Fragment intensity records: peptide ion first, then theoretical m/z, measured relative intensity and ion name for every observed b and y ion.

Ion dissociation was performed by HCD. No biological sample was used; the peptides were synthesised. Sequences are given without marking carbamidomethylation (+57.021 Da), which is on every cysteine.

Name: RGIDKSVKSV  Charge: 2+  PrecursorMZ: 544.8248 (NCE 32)
m/z:118.086 relInt:30 ion:y(1)
m/z:205.118 relInt:120 ion:y(2)
m/z:329.188 relInt:20 ion:b(6)++
m/z:333.213 relInt:180 ion:y(3)
m/z:378.722 relInt:60 ion:b(7)++
m/z:432.282 relInt:20 ion:y(4)
m/z:442.241 relInt:290 ion:b(4)
m/z:442.769 relInt:1000 ion:b(8)++
m/z:486.285 relInt:350 ion:b(9)++
m/z:570.336 relInt:110 ion:b(5)
m/z:647.409 relInt:70 ion:y(6)
m/z:657.368 relInt:170 ion:b(6)
m/z:756.436 relInt:610 ion:b(7)
m/z:884.531 relInt:130 ion:b(8)
m/z:932.541 relInt:10 ion:y(9)

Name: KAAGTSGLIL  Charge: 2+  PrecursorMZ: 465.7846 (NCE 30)
m/z:132.102 relInt:350 ion:y(1)
m/z:245.186 relInt:180 ion:y(2)
m/z:271.176 relInt:10 ion:b(3)
m/z:343.695 relInt:20 ion:b(8)++
m/z:429.246 relInt:20 ion:b(5)
m/z:516.278 relInt:10 ion:b(6)
m/z:573.299 relInt:220 ion:b(7)
m/z:686.383 relInt:1000 ion:b(8)
m/z:799.467 relInt:370 ion:b(9)

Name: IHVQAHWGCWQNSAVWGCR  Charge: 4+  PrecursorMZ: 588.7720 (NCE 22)
m/z:175.119 relInt:20 ion:y(1)
m/z:251.150 relInt:60 ion:b(2)
m/z:289.629 relInt:190 ion:y(4)++
m/z:335.150 relInt:20 ion:y(2)
m/z:339.163 relInt:150 ion:y(5)++
m/z:350.219 relInt:20 ion:b(3)
m/z:392.171 relInt:340 ion:y(3)
m/z:425.866 relInt:40 ion:b(10)+++
m/z:465.241 relInt:30 ion:b(8)++
m/z:468.552 relInt:60 ion:b(11)+++
m/z:506.567 relInt:130 ion:b(12)+++
m/z:535.577 relInt:460 ion:b(13)+++
m/z:539.248 relInt:10 ion:y(9)++
m/z:545.256 relInt:100 ion:b(9)++
m/z:559.256 relInt:30 ion:b(14)+++
m/z:578.250 relInt:1000 ion:y(4)
m/z:592.279 relInt:40 ion:b(15)+++
m/z:638.296 relInt:120 ion:b(10)++
m/z:654.306 relInt:60 ion:b(16)+++
m/z:677.319 relInt:480 ion:y(5)
m/z:702.325 relInt:230 ion:b(11)++
m/z:748.356 relInt:220 ion:y(6)
m/z:759.346 relInt:190 ion:b(12)++
m/z:802.862 relInt:160 ion:b(13)++
m/z:835.388 relInt:70 ion:y(7)
m/z:838.381 relInt:450 ion:b(14)++
m/z:887.915 relInt:180 ion:b(15)++
m/z:949.431 relInt:50 ion:y(8)
m/z:1089.505 relInt:10 ion:b(9)

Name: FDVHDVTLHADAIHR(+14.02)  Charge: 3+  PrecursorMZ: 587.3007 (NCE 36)
m/z:189.135 relInt:450 ion:y(1)
m/z:255.661 relInt:10 ion:y(4)++
m/z:263.103 relInt:310 ion:b(2)
m/z:326.194 relInt:130 ion:y(2)
m/z:348.693 relInt:10 ion:y(6)++
m/z:417.222 relInt:470 ion:y(7)++
m/z:439.278 relInt:110 ion:y(3)
m/z:473.764 relInt:40 ion:y(8)++
m/z:499.230 relInt:80 ion:b(4)
m/z:510.315 relInt:480 ion:y(4)
m/z:524.288 relInt:80 ion:y(9)++
m/z:532.762 relInt:80 ion:b(9)++
m/z:573.823 relInt:80 ion:y(10)++
m/z:614.257 relInt:170 ion:b(5)
m/z:625.342 relInt:620 ion:y(5)
m/z:625.794 relInt:90 ion:b(11)++
m/z:631.336 relInt:340 ion:y(11)++
m/z:661.312 relInt:40 ion:b(12)++
m/z:696.379 relInt:1000 ion:y(6)
m/z:699.865 relInt:250 ion:y(12)++
m/z:713.325 relInt:130 ion:b(6)
m/z:749.400 relInt:40 ion:y(13)++
m/z:806.913 relInt:30 ion:y(14)++
m/z:814.373 relInt:140 ion:b(7)
m/z:833.438 relInt:440 ion:y(7)
m/z:927.457 relInt:110 ion:b(8)
m/z:946.522 relInt:100 ion:y(8)
m/z:1047.569 relInt:110 ion:y(9)
m/z:1146.638 relInt:60 ion:y(10)
m/z:1261.665 relInt:60 ion:y(11)

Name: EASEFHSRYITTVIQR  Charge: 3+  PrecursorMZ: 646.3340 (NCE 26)
m/z:175.119 relInt:60 ion:y(1)
m/z:201.087 relInt:120 ion:b(2)
m/z:303.178 relInt:30 ion:y(2)
m/z:416.262 relInt:60 ion:y(3)
m/z:472.715 relInt:50 ion:b(8)++
m/z:515.330 relInt:70 ion:y(4)
m/z:554.246 relInt:230 ion:b(9)++
m/z:575.341 relInt:60 ion:y(9)++
m/z:610.788 relInt:240 ion:b(10)++
m/z:616.378 relInt:210 ion:y(5)
m/z:618.857 relInt:360 ion:y(10)++
m/z:687.386 relInt:540 ion:y(11)++
m/z:717.425 relInt:520 ion:y(6)
m/z:760.920 relInt:450 ion:y(12)++
m/z:825.442 relInt:250 ion:y(13)++
m/z:868.958 relInt:1000 ion:y(14)++
m/z:904.476 relInt:160 ion:y(15)++

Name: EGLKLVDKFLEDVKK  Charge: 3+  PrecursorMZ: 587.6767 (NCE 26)
m/z:147.113 relInt:750 ion:y(1)
m/z:187.071 relInt:120 ion:b(2)
m/z:275.208 relInt:160 ion:y(2)
m/z:300.155 relInt:60 ion:b(3)
m/z:366.219 relInt:60 ion:y(6)++
m/z:374.276 relInt:620 ion:y(3)
m/z:428.250 relInt:50 ion:b(4)
m/z:439.753 relInt:710 ion:y(7)++
m/z:442.266 relInt:60 ion:b(8)++
m/z:489.303 relInt:210 ion:y(4)
m/z:503.800 relInt:550 ion:y(8)++
m/z:515.800 relInt:350 ion:b(9)++
m/z:541.334 relInt:140 ion:b(5)
m/z:561.314 relInt:140 ion:y(9)++
m/z:572.342 relInt:290 ion:b(10)++
m/z:610.848 relInt:240 ion:y(10)++
m/z:618.346 relInt:660 ion:y(5)
m/z:636.864 relInt:130 ion:b(11)++
m/z:640.403 relInt:180 ion:b(6)
m/z:667.390 relInt:440 ion:y(11)++
m/z:694.377 relInt:800 ion:b(12)++
m/z:731.430 relInt:1000 ion:y(6)
m/z:743.911 relInt:270 ion:b(13)++
m/z:755.430 relInt:280 ion:b(7)
m/z:787.979 relInt:60 ion:y(13)++
m/z:807.959 relInt:550 ion:b(14)++
m/z:816.490 relInt:40 ion:y(14)++
m/z:878.498 relInt:390 ion:y(7)
m/z:883.525 relInt:190 ion:b(8)
m/z:1030.593 relInt:20 ion:b(9)

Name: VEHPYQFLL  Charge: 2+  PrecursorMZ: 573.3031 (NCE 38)
m/z:132.102 relInt:330 ion:y(1)
m/z:229.118 relInt:20 ion:b(2)
m/z:245.186 relInt:180 ion:y(2)
m/z:366.177 relInt:1000 ion:b(3)
m/z:377.680 relInt:90 ion:b(6)++
m/z:451.214 relInt:10 ion:b(7)++
m/z:463.230 relInt:50 ion:b(4)
m/z:626.293 relInt:340 ion:b(5)
m/z:754.352 relInt:960 ion:b(6)
m/z:901.420 relInt:400 ion:b(7)
m/z:1014.504 relInt:20 ion:b(8)

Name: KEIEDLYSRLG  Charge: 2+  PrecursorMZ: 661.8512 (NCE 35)
m/z:189.123 relInt:39 ion:y(2)
m/z:258.145 relInt:184 ion:b(2)
m/z:345.224 relInt:66 ion:y(3)
m/z:371.229 relInt:184 ion:b(3)
m/z:432.257 relInt:211 ion:y(4)
m/z:500.271 relInt:53 ion:b(4)
m/z:567.793 relInt:53 ion:b(9)++
m/z:595.320 relInt:382 ion:y(5)
m/z:615.298 relInt:79 ion:b(5)
m/z:708.404 relInt:855 ion:y(6)
m/z:728.383 relInt:39 ion:b(6)
m/z:823.431 relInt:632 ion:y(7)
m/z:891.446 relInt:13 ion:b(7)
m/z:952.473 relInt:803 ion:y(8)
m/z:1065.557 relInt:1000 ion:y(9)
m/z:1194.600 relInt:592 ion:y(10)

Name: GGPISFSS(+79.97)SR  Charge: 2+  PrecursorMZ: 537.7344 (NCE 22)
m/z:175.119 relInt:20 ion:y(1)
m/z:212.103 relInt:170 ion:b(3)
m/z:262.151 relInt:40 ion:y(2)
m/z:325.187 relInt:250 ion:b(4)
m/z:412.219 relInt:170 ion:b(5)
m/z:429.149 relInt:40 ion:y(3)
m/z:480.713 relInt:680 ion:y(8)++
m/z:509.224 relInt:30 ion:y(9)++
m/z:516.181 relInt:130 ion:y(4)
m/z:559.287 relInt:60 ion:b(6)
m/z:646.320 relInt:20 ion:b(7)
m/z:663.250 relInt:370 ion:y(5)
m/z:750.282 relInt:1000 ion:y(6)
m/z:863.366 relInt:90 ion:y(7)
m/z:960.419 relInt:10 ion:y(8)

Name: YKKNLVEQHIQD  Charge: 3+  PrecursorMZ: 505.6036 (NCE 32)
m/z:134.045 relInt:800 ion:y(1)
m/z:262.103 relInt:270 ion:y(2)
m/z:292.166 relInt:130 ion:b(2)
m/z:324.197 relInt:130 ion:b(5)++
m/z:373.732 relInt:320 ion:b(6)++
m/z:375.187 relInt:110 ion:y(3)
m/z:420.261 relInt:50 ion:b(3)
m/z:438.253 relInt:60 ion:b(7)++
m/z:502.282 relInt:80 ion:b(8)++
m/z:512.246 relInt:170 ion:y(4)
m/z:534.303 relInt:110 ion:b(4)
m/z:570.812 relInt:1000 ion:b(9)++
m/z:612.323 relInt:210 ion:y(10)++
m/z:627.354 relInt:460 ion:b(10)++
m/z:640.305 relInt:140 ion:y(5)
m/z:647.388 relInt:210 ion:b(5)
m/z:676.370 relInt:160 ion:y(11)++
m/z:691.383 relInt:90 ion:b(11)++
m/z:769.348 relInt:630 ion:y(6)
m/z:868.416 relInt:120 ion:y(7)

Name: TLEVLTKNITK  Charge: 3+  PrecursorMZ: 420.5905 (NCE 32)
m/z:147.113 relInt:731 ion:y(1)
m/z:215.139 relInt:871 ion:b(2)
m/z:248.160 relInt:344 ion:y(2)
m/z:302.195 relInt:54 ion:y(5)++
m/z:344.182 relInt:151 ion:b(3)
m/z:352.719 relInt:118 ion:y(6)++
m/z:361.245 relInt:86 ion:y(3)
m/z:409.261 relInt:344 ion:y(7)++
m/z:443.250 relInt:54 ion:b(4)
m/z:458.795 relInt:301 ion:y(8)++
m/z:475.287 relInt:365 ion:y(4)
m/z:523.316 relInt:183 ion:y(9)++
m/z:556.334 relInt:108 ion:b(5)
m/z:579.858 relInt:86 ion:y(10)++
m/z:603.382 relInt:376 ion:y(5)
m/z:704.430 relInt:1000 ion:y(6)
m/z:817.514 relInt:764 ion:y(7)
m/z:899.520 relInt:54 ion:b(8)
m/z:916.583 relInt:215 ion:y(8)

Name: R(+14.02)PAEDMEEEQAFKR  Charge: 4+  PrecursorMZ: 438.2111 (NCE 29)
m/z:175.119 relInt:210 ion:y(1)
m/z:217.131 relInt:20 ion:y(5)+++
m/z:268.177 relInt:240 ion:b(2)
m/z:292.145 relInt:30 ion:b(5)++
m/z:303.214 relInt:120 ion:y(2)
m/z:325.193 relInt:40 ion:y(5)++
m/z:339.214 relInt:400 ion:b(3)
m/z:389.714 relInt:100 ion:y(6)++
m/z:450.282 relInt:220 ion:y(3)
m/z:454.235 relInt:360 ion:y(7)++
m/z:468.257 relInt:230 ion:b(4)
m/z:518.757 relInt:480 ion:y(8)++
m/z:583.283 relInt:1000 ion:b(5)
m/z:584.277 relInt:350 ion:y(9)++
m/z:641.790 relInt:140 ion:y(10)++
m/z:649.378 relInt:160 ion:y(5)
m/z:714.324 relInt:180 ion:b(6)
m/z:778.421 relInt:200 ion:y(6)
m/z:907.463 relInt:130 ion:y(7)
m/z:1036.506 relInt:40 ion:y(8)

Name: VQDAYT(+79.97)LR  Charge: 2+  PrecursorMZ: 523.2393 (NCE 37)
m/z:175.119 relInt:1000 ion:y(1)
m/z:228.134 relInt:610 ion:b(2)
m/z:288.203 relInt:1000 ion:y(2)
m/z:343.161 relInt:260 ion:b(3)
m/z:703.317 relInt:380 ion:y(5)
m/z:818.344 relInt:240 ion:y(6)